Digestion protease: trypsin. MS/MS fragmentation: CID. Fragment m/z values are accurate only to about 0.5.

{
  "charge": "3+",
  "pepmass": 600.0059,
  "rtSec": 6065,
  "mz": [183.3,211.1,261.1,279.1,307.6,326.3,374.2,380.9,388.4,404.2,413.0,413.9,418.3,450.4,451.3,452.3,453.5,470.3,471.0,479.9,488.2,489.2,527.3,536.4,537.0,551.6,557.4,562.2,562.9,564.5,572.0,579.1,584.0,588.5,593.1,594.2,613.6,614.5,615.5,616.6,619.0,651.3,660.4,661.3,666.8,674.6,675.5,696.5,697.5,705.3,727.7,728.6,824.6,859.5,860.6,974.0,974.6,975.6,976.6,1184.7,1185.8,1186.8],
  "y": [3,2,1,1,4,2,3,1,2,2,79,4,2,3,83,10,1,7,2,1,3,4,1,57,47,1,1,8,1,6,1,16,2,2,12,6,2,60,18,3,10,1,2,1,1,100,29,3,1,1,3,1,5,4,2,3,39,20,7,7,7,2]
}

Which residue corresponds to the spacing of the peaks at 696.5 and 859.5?
Gap: 163.0 | Match: tyrosine (Y) | Residue mass: 163.1

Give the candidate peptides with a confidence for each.
1. (+304.21)-IYDYDPLYK(+304.21)	99%

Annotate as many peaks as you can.
413.0: y(4)^2, 418.3: b(1), 451.3: y(1), 452.3: y(1) isotope, 470.3: y(5)^2, 536.4: b(6)^2, 593.1: b(7)^2, 614.5: y(2), 615.5: y(2) isotope, 674.6: b(8)^2, 696.5: b(3), 697.5: b(3) isotope, 824.6: y(4), 859.5: b(4), 860.6: b(4) isotope, 974.6: b(5), 975.6: b(5) isotope, 1184.7: b(7)

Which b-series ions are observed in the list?
b1, b3, b4, b5, b6, b7 and b8.